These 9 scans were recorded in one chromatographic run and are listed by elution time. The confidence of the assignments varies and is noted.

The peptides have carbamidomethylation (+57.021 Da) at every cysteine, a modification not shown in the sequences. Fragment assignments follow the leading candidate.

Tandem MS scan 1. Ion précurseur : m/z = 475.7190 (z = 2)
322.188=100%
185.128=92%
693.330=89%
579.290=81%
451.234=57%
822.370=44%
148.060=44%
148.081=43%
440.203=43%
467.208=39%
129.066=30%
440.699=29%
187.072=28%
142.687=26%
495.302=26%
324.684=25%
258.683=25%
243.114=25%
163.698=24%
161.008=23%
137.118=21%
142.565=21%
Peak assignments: y1 +R[Label:13C(6)15N(4)] 185.128; y2 +H 322.188; y3 +E 451.234; y4 +Q 579.290; y5 +N 693.330; y6 +E 822.370; y7^2+ +G 440.203; b2 +AG 129.066; prec-NH3^2+ 467.208; internal GE 187.072
Rank 1: AGENQEHR[Label:13C(6)15N(4)]
Reliability: very strong
PTMs: a heavy SILAC label on R8 | Error: -0.7 ppm

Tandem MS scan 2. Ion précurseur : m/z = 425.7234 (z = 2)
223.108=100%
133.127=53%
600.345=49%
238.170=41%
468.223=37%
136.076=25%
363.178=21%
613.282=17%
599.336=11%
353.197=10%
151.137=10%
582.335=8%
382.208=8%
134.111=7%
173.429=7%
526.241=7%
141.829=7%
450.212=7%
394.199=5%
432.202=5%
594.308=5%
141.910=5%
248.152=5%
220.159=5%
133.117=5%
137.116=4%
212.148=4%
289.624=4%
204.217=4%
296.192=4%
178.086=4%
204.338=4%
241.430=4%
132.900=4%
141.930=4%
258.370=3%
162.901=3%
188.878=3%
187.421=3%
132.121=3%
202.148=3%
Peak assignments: y1 +K[Label:2H(4)] 151.137; y2 +S 238.170; y3 +D 353.197; y4 +D 468.223; y5 +K[Label:2H(4)] 600.345; y6^2+ +Y 382.208; b5 613.282; y1-H2O 133.127; y1-NH3 134.111; y2-H2O 220.159; y4-H2O 450.212; y5-H2O 582.335; a2 223.108; internal YK[Label:2H(4)] 296.192; internal YK[Label:2H(4)]DD 526.241; imm Y 136.076
Rank 1: SYK[Label:2H(4)]DDSK[Label:2H(4)]
Reliability: very strong
PTMs: a SILAC label on K3 and a SILAC label on K7 | Error: +0.3 ppm

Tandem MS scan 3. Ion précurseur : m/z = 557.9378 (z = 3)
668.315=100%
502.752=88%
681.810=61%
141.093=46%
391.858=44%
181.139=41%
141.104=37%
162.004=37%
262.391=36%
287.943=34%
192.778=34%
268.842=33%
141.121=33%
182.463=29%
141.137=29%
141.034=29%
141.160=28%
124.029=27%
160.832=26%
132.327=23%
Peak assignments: y1 +R[Label:13C(6)] 181.139; y8^2+ 502.752; y11^2+ +DQD 681.810; b5 668.315
Rank 1: FR[Label:13C(6)]DQDLASCDR[Label:13C(6)]DR[Label:13C(6)]
Reliability: weak

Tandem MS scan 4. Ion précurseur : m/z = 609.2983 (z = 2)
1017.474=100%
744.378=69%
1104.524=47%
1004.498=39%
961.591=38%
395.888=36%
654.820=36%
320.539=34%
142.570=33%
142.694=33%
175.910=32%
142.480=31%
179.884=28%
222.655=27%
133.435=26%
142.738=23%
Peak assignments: y6 744.378; y9 +SGE 1017.474; y10 +S 1104.524
Rank 1: LSSGEDTTELR[Label:13C(6)15N(4)]
Reliability: moderate

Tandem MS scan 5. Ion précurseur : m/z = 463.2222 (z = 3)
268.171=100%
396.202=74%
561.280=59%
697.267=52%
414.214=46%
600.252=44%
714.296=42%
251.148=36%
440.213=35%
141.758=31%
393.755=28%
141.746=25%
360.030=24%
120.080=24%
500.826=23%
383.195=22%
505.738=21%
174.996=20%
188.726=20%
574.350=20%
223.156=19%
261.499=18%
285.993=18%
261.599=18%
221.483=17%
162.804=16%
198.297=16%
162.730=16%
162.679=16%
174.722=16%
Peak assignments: y2 +SR[Label:13C(6)] 268.171; y3 +D 383.195; y4 +G 440.213; y5 +C 600.252; y6 +N 714.296; b2 +HI 251.148; b3 +Y 414.214; b4 +F 561.280; y6-NH3 697.267; b3-H2O 396.202; a2 223.156; imm F 120.080
Rank 1: HIYFINCGDSR[Label:13C(6)]
Reliability: very strong
PTMs: a heavy SILAC label on R11 | Error: +0.1 ppm

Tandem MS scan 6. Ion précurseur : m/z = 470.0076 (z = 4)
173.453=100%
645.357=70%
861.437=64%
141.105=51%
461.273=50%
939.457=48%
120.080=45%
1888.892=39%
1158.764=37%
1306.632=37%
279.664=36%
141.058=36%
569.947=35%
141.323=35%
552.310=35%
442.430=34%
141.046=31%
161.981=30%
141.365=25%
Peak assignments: y3 +YIR[Label:13C(6)15N(4)] 461.273; y4^2+ +P 279.664; y5 +S 645.357; y7 +TD 861.437; b5 552.310
Rank 1: K[Label:13C(6)15N(2)]QVMGLITHTDSPYIR[Label:13C(6)15N(4)]
Reliability: strong
PTMs: a heavy SILAC label on K1 and a heavy SILAC label on R16 | Error: +0.9 ppm

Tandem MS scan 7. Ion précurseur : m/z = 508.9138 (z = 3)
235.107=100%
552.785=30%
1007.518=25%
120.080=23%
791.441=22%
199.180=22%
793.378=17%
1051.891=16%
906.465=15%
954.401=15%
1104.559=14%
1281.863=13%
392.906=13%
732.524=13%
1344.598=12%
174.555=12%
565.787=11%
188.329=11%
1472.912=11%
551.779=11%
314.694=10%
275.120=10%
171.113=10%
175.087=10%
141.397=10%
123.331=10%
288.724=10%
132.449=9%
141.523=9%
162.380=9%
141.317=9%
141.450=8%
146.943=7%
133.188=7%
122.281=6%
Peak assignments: y6 793.378; y7 +L 906.465; y8 +T 1007.518; y9 +P 1104.559; y9^2+ 552.785; a2 235.107; imm F 120.080
Rank 1: DFSAPTLEDHFNK[Label:2H(4)]
Reliability: moderate

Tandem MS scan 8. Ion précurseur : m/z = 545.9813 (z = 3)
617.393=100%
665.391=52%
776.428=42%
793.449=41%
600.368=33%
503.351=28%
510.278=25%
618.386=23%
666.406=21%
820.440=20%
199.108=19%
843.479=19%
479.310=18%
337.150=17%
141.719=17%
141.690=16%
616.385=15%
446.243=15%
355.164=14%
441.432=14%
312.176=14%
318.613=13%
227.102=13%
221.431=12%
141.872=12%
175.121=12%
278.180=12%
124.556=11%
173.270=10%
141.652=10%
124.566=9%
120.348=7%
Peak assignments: y4 479.310; y5 +W 665.391; y6 +Q 793.449; y8^2+ +PE 510.278; b5 503.351; b6 +N 617.393; b8 +PE 843.479; y6-NH3 776.428; b6-NH3 600.368; internal PE-CO 199.108; internal PE 227.102
Rank 1: K[Label:2H(4)]GISLNPEQWSQLK[Label:2H(4)]
Reliability: strong
PTMs: a SILAC label on K1 and a SILAC label on K14 | Error: -0.7 ppm

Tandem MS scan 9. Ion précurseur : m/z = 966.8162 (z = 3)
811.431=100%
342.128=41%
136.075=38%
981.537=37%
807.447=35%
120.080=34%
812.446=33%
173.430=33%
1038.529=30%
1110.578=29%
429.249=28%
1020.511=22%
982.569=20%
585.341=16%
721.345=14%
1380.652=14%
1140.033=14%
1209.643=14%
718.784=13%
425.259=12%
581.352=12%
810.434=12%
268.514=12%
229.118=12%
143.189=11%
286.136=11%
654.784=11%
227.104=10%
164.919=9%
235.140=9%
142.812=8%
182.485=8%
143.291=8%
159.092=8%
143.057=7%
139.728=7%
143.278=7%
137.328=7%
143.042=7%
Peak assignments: y3 +PFR[Label:13C(6)15N(4)] 429.249; y5 +GV 585.341; y7 +PE 811.431; y9 +GL 981.537; y10 +E 1110.578; y11 +V 1209.643; b9 1038.529; b9-H2O 1020.511; internal PE 227.104; internal VE 229.118; internal PED 342.128; imm F 120.080; imm Y 136.075
Rank 1: VPFALFESFPEDFYVEGLPEGVPFR[Label:13C(6)15N(4)]
Reliability: strong
PTMs: a heavy SILAC label on R25 | Error: +2.6 ppm

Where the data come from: Material from Homo sapiens was analysed. Sample details: strain: HEK293T; material: cells; extract: FLAG pull-down of PP7-tagged RNA. For digestion, trypsin was used. Acquisition details: instrument Orbitrap Fusion, fragmentation HCD.